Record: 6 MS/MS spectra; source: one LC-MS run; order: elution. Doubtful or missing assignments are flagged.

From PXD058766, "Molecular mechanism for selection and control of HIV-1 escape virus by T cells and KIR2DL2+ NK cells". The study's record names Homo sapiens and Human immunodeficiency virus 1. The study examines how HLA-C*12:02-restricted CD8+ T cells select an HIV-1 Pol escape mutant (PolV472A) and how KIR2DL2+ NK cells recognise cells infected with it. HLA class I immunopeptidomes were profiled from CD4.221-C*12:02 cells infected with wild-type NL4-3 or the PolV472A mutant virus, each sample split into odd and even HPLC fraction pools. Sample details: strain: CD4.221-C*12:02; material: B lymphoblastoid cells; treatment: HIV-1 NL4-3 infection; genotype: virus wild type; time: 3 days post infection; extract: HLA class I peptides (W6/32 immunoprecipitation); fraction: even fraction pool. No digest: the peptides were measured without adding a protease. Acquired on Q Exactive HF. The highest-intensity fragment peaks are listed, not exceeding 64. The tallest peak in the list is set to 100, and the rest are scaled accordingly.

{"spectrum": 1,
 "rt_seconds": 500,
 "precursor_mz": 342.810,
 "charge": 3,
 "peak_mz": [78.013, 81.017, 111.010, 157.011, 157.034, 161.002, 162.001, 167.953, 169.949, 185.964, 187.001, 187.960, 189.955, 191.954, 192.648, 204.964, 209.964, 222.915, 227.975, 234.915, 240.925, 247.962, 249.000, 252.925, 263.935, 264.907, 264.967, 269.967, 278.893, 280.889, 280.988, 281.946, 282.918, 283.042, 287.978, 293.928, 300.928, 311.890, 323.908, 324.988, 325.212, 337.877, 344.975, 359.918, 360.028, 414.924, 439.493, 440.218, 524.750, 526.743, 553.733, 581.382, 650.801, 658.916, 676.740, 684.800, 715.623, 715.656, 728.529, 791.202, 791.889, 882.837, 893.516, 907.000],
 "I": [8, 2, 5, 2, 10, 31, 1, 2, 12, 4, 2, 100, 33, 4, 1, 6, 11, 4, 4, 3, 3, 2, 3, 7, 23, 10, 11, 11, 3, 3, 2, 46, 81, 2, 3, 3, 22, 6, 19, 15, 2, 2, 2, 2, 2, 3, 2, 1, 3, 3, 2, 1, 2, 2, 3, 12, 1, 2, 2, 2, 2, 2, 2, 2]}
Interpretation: no peptide assigned
Precursor neutral mass: 1025.408 Da

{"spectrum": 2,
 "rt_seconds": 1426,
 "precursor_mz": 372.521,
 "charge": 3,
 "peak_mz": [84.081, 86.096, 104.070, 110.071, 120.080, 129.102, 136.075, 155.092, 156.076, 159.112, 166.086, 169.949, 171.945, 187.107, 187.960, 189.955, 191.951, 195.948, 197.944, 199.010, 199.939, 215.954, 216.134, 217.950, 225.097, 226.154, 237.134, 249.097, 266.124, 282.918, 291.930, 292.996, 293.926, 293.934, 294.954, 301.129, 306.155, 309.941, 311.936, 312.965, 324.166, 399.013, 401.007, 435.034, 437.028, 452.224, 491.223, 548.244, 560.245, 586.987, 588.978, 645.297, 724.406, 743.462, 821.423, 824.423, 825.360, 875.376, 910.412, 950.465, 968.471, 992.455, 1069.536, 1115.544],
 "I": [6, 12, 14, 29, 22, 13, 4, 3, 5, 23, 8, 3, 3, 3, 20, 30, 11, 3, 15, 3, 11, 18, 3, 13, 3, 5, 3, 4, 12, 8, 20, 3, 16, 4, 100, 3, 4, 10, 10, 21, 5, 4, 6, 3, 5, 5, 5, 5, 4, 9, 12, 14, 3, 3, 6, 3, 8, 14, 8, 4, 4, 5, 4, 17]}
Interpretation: HSKENPKEF (possible)
Precursor neutral mass: 1114.541 Da
Peak identities: 166.086 y1 | 225.097 b2 | 821.423 b7 | 950.465 b8 | 1115.544 parent | 84.081 Imm-K-NH3 | 110.071 Imm-H | 120.080 Imm-F

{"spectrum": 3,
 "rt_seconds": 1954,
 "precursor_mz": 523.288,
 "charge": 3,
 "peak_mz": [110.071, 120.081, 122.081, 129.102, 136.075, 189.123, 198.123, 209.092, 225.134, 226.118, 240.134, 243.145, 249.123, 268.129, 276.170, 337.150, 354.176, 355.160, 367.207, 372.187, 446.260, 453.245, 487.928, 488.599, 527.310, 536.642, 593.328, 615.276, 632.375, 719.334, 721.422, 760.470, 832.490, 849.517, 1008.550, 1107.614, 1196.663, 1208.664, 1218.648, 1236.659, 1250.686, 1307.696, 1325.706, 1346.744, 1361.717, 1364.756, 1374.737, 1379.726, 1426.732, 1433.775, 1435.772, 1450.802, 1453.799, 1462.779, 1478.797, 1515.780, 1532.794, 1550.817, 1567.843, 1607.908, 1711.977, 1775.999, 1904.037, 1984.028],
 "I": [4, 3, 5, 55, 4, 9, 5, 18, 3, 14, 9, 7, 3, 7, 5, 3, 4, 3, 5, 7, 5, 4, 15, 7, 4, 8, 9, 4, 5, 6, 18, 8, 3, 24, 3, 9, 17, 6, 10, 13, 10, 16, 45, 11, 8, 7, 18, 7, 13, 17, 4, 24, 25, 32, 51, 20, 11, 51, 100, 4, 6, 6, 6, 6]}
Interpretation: NKEFAEKKFKEVA (confident)
Formula: C72H114N18O21
Taxon: Homo sapiens
Precursor neutral mass: 1566.842 Da
Peak identities: 189.123 y2 | 446.260 y4 | 593.328 y5 | 721.422 y6 | 849.517 y7 | 1196.663 y10 | 1325.706 y11 | 1453.799 y12 | 243.145 b2 | 372.187 b3 | 719.334 b6 | 1250.686 b10 | 1379.726 b11 | 1478.797 b12 | 832.490 y7-NH3 | 1307.696 y11-H2O | 225.134 b2-H2O | 226.118 b2-NH3 | 354.176 b3-H2O | 355.160 b3-NH3 | 1361.717 b11-H2O | 1450.802 a12 | 1567.843 parent | 120.081 Imm-F

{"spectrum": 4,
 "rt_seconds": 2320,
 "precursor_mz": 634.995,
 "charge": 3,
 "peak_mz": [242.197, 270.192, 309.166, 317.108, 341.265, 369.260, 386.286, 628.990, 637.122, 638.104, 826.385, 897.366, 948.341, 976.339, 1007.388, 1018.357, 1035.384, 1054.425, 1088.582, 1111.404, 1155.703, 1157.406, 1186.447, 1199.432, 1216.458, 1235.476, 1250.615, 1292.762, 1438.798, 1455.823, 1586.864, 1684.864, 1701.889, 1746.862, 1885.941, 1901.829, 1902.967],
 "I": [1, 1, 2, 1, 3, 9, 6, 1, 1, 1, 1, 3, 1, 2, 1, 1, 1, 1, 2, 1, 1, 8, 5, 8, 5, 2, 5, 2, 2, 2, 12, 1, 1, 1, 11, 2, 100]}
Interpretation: SNDMYHSRALQVVRAR (probable)
Formula: C79H131N29O24S
Taxon: Homo sapiens
Precursor neutral mass: 1901.963 Da
Peak identities: 1155.703 y10 | 1292.762 y11 | 1455.823 y12 | 1586.864 y13 | 1701.889 y14 | 317.108 b3 | 1438.798 y12-NH3 | 1684.864 y14-NH3 | 628.990 parent-H2O^3 | 1902.967 parent

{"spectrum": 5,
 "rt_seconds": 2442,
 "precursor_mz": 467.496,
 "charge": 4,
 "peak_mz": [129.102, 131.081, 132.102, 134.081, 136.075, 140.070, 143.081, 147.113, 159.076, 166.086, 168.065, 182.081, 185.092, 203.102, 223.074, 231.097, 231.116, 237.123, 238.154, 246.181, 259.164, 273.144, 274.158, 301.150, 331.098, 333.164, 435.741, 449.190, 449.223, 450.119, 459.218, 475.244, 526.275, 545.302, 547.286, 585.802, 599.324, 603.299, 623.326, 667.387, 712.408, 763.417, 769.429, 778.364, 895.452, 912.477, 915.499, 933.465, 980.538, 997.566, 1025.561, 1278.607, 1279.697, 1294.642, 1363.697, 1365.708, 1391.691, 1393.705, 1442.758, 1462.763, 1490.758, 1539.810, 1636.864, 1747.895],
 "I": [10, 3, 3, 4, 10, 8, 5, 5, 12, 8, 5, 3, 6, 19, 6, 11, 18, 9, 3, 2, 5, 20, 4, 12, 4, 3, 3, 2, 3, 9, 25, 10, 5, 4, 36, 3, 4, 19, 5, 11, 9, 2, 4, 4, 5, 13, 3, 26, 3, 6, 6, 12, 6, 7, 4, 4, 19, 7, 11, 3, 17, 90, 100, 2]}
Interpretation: TEPPYSQKRYEEIVK (probable)
Formula: C84H131N21O27
Precursor neutral mass: 1865.955 Da
Peak identities: 147.113 y1 | 246.181 y2 | 1279.697 y10 | 1442.758 y11 | 1539.810 y12 | 1636.864 y13 | 231.097 b2 | 129.102 y1-H2O | 1747.895 y14-H2O | 203.102 a2 | 136.075 Imm-Y

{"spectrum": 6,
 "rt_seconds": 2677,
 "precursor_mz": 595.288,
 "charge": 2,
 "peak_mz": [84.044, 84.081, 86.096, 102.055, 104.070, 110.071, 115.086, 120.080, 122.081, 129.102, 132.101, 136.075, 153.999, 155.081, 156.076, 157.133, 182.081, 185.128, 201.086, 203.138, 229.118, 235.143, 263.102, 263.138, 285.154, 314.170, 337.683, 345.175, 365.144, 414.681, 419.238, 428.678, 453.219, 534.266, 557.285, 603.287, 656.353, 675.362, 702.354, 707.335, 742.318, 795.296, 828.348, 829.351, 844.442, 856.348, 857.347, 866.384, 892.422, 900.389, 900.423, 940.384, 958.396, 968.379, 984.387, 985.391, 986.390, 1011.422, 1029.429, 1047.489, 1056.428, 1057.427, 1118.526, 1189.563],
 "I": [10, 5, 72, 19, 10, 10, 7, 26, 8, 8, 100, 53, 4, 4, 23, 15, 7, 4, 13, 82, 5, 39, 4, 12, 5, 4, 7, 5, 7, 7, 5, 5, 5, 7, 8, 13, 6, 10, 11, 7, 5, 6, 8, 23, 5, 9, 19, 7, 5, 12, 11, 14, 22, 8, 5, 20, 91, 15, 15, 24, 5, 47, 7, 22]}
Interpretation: AAFDEVKMAAH (probable)
Formula: C52H80N14O16S
Taxon: Homo sapiens
Precursor neutral mass: 1188.561 Da
Peak identities: 156.076 y1 | 557.285 y5 | 656.353 y6 | 900.423 y8 | 1047.489 y9 | 1118.526 y10 | 892.422 b8 | 115.086 a2 | 1189.563 parent | 84.044 Imm-E-H2O | 84.081 Imm-K-NH3 | 102.055 Imm-E | 110.071 Imm-H | 120.080 Imm-F